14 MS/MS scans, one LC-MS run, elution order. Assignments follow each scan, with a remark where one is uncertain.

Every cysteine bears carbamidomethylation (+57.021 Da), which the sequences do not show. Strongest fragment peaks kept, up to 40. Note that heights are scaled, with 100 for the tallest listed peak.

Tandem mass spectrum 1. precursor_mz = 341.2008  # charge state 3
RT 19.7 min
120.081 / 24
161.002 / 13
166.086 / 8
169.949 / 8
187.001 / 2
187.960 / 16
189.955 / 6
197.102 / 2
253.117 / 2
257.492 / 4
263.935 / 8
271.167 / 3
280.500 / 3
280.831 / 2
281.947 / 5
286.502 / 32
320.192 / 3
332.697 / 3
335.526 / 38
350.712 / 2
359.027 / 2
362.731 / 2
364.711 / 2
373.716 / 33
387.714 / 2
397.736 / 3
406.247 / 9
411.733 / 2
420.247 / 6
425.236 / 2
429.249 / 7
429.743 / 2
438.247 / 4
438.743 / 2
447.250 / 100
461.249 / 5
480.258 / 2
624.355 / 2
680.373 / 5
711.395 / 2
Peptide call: KGRTVRASF, probability 0.95
Bonds covered: 5 of 8
Organism: Homo sapiens
Order taken from the database: G2-R3, T4-V5, R6-A7
What each peak is: 447.250: y8++; 335.526: prec-NH3+++; 120.081: imm F; 166.086: y1; 420.247: b8-NH3++; 680.373: y6; 438.247: y8-H2O++; 438.743: y8-NH3++; 253.117: y2; 480.258: y4

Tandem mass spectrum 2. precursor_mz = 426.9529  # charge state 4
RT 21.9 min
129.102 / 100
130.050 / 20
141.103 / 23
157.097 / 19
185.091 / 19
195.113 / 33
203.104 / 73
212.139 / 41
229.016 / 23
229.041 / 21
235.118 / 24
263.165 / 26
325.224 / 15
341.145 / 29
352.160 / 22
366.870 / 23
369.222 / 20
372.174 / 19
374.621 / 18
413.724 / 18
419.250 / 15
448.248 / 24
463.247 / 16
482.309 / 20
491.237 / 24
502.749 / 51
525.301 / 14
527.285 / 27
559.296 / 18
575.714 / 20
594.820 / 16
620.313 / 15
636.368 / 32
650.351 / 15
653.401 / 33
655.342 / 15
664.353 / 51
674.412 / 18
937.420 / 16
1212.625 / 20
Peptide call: unassigned

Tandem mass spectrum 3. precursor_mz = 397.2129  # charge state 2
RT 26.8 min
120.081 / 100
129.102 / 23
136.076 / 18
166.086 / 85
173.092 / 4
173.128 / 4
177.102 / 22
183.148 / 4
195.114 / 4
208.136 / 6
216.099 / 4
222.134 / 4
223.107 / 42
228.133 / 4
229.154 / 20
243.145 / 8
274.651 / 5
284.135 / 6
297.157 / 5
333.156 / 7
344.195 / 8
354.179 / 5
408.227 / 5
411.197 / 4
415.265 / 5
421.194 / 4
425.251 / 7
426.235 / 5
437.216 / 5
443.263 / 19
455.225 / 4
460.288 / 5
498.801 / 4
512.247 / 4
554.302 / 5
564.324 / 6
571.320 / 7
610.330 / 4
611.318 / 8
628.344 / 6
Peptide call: KNTVQGF, probability 0.85
Bonds covered: 5 of 6
Organism: Homo sapiens
Order taken from the database: K1-N2
What each peak is: 120.081: imm F; 166.086: y1; 223.107: y2; 443.263: b4; 344.195: b3; 243.145: b2; 611.318: b6-NH3; 333.156: y3-H2O; 425.251: b4-H2O; 571.320: b5; 628.344: b6; 415.265: a4; 426.235: b4-NH3; 554.302: b5-NH3; 610.330: b6-H2O; 216.099: internal-NT; 222.134: b4++; 228.133: internal-VQ

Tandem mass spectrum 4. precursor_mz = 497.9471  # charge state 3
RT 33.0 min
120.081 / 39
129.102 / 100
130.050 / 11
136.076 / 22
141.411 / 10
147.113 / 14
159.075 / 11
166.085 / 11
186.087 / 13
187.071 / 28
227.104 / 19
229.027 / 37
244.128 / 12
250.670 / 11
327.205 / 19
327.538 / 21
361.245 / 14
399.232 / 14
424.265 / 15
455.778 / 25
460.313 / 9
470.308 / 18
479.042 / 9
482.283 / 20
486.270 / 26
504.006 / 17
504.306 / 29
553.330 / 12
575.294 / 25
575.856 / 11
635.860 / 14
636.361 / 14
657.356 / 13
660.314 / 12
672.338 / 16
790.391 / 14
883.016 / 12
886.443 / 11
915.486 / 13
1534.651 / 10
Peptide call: no confident match

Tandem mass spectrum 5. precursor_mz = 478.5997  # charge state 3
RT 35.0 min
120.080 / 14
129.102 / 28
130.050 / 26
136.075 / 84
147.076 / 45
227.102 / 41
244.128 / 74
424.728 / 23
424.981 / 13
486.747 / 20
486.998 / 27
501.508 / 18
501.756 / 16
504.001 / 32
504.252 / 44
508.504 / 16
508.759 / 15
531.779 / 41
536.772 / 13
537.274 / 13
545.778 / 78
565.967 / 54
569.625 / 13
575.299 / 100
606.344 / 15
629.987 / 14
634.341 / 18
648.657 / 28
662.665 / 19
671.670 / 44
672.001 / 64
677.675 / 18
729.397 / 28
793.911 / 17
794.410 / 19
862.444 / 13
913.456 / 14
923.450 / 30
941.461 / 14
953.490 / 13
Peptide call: unknown

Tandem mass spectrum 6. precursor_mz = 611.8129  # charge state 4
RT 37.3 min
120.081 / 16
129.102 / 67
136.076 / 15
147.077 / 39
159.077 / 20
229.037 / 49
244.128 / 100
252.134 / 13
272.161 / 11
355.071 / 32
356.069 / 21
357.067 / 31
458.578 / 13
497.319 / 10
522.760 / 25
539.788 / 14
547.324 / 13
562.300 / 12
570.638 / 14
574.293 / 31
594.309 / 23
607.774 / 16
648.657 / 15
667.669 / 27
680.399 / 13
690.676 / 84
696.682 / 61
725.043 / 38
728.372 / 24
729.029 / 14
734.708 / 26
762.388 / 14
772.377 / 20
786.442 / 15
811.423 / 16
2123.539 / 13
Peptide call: unknown

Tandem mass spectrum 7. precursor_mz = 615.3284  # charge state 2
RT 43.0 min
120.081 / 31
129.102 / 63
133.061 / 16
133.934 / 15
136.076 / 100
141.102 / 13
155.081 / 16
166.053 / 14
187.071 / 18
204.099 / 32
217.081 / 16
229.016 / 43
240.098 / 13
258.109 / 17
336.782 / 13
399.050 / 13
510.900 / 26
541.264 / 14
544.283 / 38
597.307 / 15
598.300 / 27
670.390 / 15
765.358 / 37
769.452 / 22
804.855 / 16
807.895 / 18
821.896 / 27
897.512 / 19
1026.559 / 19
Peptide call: KQSVLNVAGEAGG, probability 0.90
Bonds covered: 5 of 12
Organism: Homo sapiens
Order taken from the database: K1-N6, A8-G9
What each peak is: 204.099: y3; 769.452: b7; 1026.559: b10; 897.512: b9; 133.061: y2; 670.390: b6

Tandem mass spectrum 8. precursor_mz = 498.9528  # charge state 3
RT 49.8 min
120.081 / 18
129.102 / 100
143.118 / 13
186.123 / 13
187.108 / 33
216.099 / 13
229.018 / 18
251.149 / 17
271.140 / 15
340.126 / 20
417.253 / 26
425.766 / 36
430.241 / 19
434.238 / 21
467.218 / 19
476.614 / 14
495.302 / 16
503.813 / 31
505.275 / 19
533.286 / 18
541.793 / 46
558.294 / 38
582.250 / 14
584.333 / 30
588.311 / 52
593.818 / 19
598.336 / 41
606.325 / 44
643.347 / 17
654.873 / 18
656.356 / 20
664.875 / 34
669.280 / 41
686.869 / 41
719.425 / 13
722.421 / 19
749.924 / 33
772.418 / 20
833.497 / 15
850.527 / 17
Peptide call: KYRPPPQTNLLAP, probability 0.90
Bonds covered: 4 of 12
Organism: Homo sapiens
Order taken from the database: K1-Q7, T8-N9, A12-P13
What each peak is: 541.793: b9++; 598.336: b10++; 187.108: y2; 434.238: b7++; 533.286: b9-NH3++; 654.873: b11++

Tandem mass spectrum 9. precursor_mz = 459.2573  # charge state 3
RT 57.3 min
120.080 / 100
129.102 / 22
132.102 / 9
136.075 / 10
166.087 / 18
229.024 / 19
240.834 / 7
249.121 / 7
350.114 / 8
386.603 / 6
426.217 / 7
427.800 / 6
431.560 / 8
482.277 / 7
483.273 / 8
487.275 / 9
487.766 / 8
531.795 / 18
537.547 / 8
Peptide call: unassigned

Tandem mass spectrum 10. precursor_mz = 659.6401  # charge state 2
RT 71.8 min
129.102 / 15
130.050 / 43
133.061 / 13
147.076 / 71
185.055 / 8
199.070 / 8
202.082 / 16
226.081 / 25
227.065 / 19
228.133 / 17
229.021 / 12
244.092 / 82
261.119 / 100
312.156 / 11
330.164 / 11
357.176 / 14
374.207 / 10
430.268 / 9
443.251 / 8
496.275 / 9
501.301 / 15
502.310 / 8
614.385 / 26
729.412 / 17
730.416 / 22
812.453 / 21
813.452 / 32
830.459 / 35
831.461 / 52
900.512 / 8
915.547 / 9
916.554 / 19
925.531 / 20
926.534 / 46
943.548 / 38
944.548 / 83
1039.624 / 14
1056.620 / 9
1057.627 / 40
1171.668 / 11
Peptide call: no reliable match
Several fragments fit a peptide of similar m/z: KTSIAIDTIINQ (2+, m/z 658.87): 147.076: y1; 261.119: y2; 430.268: b4; 501.301: b5; 614.385: b6; 729.412: b7; 830.459: b8; 943.548: b9

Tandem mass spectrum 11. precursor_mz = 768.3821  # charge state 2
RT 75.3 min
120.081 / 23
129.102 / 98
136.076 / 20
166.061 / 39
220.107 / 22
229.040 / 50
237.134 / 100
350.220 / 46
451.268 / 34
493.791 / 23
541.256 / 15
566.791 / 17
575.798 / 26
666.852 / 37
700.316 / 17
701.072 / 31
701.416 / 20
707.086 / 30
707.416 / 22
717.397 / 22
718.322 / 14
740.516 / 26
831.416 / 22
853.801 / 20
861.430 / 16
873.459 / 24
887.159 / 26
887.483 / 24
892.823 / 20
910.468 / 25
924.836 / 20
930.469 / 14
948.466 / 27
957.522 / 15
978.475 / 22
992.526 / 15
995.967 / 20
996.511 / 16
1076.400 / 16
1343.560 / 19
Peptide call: no peptide assigned

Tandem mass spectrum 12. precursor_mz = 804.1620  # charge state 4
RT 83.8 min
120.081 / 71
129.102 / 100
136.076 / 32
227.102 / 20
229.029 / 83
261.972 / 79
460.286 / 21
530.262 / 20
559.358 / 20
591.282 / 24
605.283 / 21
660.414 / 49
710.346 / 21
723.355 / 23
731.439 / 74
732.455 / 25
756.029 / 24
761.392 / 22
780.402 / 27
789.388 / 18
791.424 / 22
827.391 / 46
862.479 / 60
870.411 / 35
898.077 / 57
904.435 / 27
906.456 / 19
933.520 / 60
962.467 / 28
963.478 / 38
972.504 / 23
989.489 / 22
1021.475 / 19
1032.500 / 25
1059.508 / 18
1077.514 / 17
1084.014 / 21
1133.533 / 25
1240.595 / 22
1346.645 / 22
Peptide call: no confident match

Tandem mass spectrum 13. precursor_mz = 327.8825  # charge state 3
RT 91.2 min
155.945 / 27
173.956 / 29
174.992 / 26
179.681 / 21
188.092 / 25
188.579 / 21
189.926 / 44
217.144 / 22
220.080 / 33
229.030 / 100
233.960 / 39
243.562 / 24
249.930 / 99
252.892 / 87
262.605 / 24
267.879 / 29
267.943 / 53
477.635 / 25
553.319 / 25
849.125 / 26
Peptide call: not identified

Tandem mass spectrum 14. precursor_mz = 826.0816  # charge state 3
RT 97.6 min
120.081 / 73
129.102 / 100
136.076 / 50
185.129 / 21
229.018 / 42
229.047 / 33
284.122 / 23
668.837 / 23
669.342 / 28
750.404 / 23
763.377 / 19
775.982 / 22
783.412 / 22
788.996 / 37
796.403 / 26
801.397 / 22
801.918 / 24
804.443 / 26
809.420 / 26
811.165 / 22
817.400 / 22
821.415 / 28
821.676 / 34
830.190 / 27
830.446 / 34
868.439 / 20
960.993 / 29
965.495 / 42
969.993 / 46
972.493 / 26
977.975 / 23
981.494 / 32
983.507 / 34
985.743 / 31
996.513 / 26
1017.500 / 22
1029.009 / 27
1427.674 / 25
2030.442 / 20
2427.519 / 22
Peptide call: unknown

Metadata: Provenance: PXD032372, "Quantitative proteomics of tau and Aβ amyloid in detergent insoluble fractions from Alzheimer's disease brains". The sample originates from Homo sapiens. Protease for the digest: Lys-N. The instrument in this experiment was Orbitrap Eclipse; ions were fragmented by HCD.